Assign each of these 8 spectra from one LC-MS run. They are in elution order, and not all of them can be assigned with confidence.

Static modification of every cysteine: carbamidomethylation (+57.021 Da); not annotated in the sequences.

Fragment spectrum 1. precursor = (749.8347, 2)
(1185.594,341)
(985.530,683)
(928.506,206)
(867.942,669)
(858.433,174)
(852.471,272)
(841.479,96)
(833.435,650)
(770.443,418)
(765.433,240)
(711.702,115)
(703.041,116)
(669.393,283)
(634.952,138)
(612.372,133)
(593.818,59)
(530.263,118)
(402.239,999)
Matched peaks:
y4: 402.239
y6: 612.372
y7: 669.393
y8: 770.443
y9: 841.479
y10: 928.506
y11: 985.530
y13-98: 1185.594
First choice: TNS[Phospho]MGSATGPLPGTK
Confidence: 85%
Alternative assignments: T[Phospho]NSMGSATGPLPGTK (15%)
The site of the modification is ambiguous.
Molecular formula: C58H100N17O25PS

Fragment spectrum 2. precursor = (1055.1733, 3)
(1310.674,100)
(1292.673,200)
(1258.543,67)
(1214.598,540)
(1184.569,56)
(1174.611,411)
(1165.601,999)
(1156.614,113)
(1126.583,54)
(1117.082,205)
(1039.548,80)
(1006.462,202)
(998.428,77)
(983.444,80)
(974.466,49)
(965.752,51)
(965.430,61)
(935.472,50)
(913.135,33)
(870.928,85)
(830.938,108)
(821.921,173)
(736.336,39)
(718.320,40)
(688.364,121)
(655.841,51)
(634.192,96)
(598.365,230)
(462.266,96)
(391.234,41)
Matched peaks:
internal-PPPV: 391.234
y5: 598.365
b8-18: 718.320
b8: 736.336
y16-98^2: 821.921
y16^2: 870.928
y9: 1039.548
y22-98^2: 1117.082
y10: 1126.583
y23-98^2: 1165.601
y23^2: 1214.598
y12-98: 1292.673
First choice: YGGSVGSQPPPVAPEPGPVPS[Phospho]SPSQEPPTKR
Confidence: 40%
Alternative assignments: YGGSVGSQPPPVAPEPGPVPSS[Phospho]PSQEPPTKR (15%); anything else (45%)
The site of the modification is ambiguous.

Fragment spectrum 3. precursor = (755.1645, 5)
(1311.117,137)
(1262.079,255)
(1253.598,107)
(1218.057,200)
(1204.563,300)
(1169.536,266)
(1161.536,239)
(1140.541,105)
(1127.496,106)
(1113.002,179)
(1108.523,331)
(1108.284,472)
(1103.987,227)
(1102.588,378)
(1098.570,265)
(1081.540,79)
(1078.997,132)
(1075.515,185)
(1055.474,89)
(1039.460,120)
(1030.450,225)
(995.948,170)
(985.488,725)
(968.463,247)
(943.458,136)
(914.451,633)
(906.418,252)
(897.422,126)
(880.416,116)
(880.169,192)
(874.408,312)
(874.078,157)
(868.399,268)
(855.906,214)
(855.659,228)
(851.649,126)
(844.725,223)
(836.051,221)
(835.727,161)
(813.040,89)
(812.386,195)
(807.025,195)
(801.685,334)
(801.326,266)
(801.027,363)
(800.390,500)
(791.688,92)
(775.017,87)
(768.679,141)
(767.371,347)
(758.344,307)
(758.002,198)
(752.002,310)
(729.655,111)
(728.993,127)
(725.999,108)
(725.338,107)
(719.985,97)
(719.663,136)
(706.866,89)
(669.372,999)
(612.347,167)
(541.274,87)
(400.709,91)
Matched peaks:
y8^2: 400.709
y11-17^2: 541.274
y6: 612.347
y7: 669.372
y15^2: 767.371
y9-17: 897.422
y9: 914.451
y19^2: 943.458
y10-17: 968.463
y10: 985.488
y11-17: 1081.540
y11: 1098.570
y31^3: 1140.541
First choice: AAIPPPVYEEQDRPRS[Phospho]PTGPSNSFLANMGGTVAHK
Confidence: 60%
Alternative assignments: AAIPPPVY[Phospho]EEQDRPRSPTGPSNSFLANMGGTVAHK (20%); anything else (20%)
The site of the modification is ambiguous.

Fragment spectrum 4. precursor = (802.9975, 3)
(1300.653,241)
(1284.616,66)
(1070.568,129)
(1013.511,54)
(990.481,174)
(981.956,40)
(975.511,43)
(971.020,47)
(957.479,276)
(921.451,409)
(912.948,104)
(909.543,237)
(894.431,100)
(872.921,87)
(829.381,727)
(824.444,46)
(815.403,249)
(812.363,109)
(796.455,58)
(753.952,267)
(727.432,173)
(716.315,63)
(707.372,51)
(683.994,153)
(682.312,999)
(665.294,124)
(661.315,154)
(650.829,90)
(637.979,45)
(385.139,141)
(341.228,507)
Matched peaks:
y11^2: 650.829
y6-17: 665.294
y6: 682.312
y12^2: 707.372
y7-17: 812.363
y14^2: 815.403
y7: 829.381
y15^2: 872.921
y16^2: 921.451
y8: 957.479
y9: 1070.568
y11: 1300.653
First choice: SGS[Phospho]SS[Phospho]PDSEITELKFPSINHD
Confidence: 30%
Alternative assignments: S[Phospho]GSSS[Phospho]PDSEITELKFPSINHD (20%); SGSS[Phospho]S[Phospho]PDSEITELKFPSINHD (20%); SGS[Phospho]S[Phospho]SPDSEITELKFPSINHD (10%); anything else (20%)
The site of the modification is ambiguous.

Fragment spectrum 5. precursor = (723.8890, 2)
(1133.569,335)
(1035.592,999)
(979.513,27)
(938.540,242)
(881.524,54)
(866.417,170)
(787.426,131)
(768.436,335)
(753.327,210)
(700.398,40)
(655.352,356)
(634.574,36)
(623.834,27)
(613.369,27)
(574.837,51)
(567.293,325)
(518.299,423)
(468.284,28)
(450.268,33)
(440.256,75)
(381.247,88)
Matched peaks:
b5-18: 450.268
b5: 468.284
y10-98^2: 518.299
y10^2: 567.293
y11^2: 623.834
y6-98: 655.352
y6: 753.327
y7-98: 768.436
y7: 866.417
y8-98: 881.524
y9-98: 938.540
y10-98: 1035.592
y10: 1133.569
First choice: LSLPGLLSQVS[Phospho]PR
Confidence: 95%
Molecular formula: C61H108N17O21P

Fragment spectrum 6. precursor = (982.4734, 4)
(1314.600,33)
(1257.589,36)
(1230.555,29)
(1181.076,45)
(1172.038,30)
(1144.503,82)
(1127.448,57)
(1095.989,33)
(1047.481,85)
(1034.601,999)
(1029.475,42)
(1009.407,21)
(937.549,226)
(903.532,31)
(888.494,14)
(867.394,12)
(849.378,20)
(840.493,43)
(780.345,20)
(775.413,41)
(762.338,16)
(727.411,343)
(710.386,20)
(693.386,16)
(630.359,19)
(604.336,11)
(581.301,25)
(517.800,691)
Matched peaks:
y11^2: 517.800
y7: 630.359
y8-17: 710.386
y8: 727.411
b7-18: 762.338
b7: 780.345
y9: 840.493
b8-18: 849.378
b8: 867.394
y10: 937.549
y11: 1034.601
b10-98: 1047.481
b20-98^2: 1095.989
b10-18: 1127.448
First choice: FTSSQTQSPT[Phospho]PPKPPS[Phospho]PSFELGLSSFPPLPGAAGNLK
Confidence: 25%
Alternative assignments: FTSSQTQS[Phospho]PTPPKPPS[Phospho]PSFELGLSSFPPLPGAAGNLK (15%); FTSSQTQSPTPPKPPS[Phospho]PS[Phospho]FELGLSSFPPLPGAAGNLK (5%); FTSSQTQSPT[Phospho]PPKPPSPS[Phospho]FELGLSSFPPLPGAAGNLK (5%); anything else (50%)
The site of the modification is ambiguous.

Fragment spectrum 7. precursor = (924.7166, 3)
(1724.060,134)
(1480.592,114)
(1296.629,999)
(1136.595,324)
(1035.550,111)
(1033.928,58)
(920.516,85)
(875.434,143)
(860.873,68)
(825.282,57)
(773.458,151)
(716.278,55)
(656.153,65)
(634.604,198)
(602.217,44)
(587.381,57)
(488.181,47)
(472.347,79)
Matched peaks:
y4: 472.347
y5: 587.381
b5: 656.153
y6: 773.458
y7: 920.516
y8: 1035.550
y9: 1136.595
y10: 1296.629
First choice: ACS[Phospho]PCSSQSSSSGICTDFWDLLVK
Confidence: 50%
Alternative assignments: ACSPCSSQSSSS[Phospho]GICTDFWDLLVK (5%); ACSPCSSQSSS[Phospho]SGICTDFWDLLVK (5%); ACSPCSSQS[Phospho]SSSGICTDFWDLLVK (5%); anything else (35%)
The site of the modification is ambiguous.

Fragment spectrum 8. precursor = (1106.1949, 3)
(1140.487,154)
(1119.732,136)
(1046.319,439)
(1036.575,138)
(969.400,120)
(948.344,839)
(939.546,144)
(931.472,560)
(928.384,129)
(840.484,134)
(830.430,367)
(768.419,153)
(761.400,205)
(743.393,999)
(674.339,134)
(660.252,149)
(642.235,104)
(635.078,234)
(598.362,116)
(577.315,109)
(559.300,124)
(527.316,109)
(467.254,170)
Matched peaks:
b5-18: 467.254
y5-18: 559.300
y5: 577.315
b6: 598.362
y7-18: 743.393
y7: 761.400
y8-98: 830.430
b8: 840.484
y8: 928.384
y9-98: 931.472
b9: 939.546
y10-17: 1140.487
First choice: ATLQALLEVVASDDGDVLDSFQTS[Phospho]PSTESLK
Confidence: 50%
Alternative assignments: ATLQALLEVVASDDGDVLDSFQTSPS[Phospho]TESLK (5%); anything else (45%)
The site of the modification is ambiguous.

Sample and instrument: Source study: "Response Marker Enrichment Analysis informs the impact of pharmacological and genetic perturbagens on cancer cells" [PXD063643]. Source organism: Homo sapiens. This study builds and validates an enrichment method, Response Marker Enrichment Analysis, for inferring the effects of drugs on cancer cells from proteomics data. In this phosphoproteomics set, three acute myeloid leukaemia cell lines (P31/FUJ, MV4-11, HL-60) were treated with cytarabine for 2, 6 or 24 hours or left as controls, in triplicate, to build compound activity marker signatures. Conditions of this sample: strain: HL-60; material: acute myeloid leukaemia cell line cells; health: acute myeloid leukaemia; treatment: cytarabine; dose: 2 µM; time: 2 h; extract: phosphopeptide enrichment (TiO2). Proteolysis was carried out with trypsin. Instrument = Q Exactive.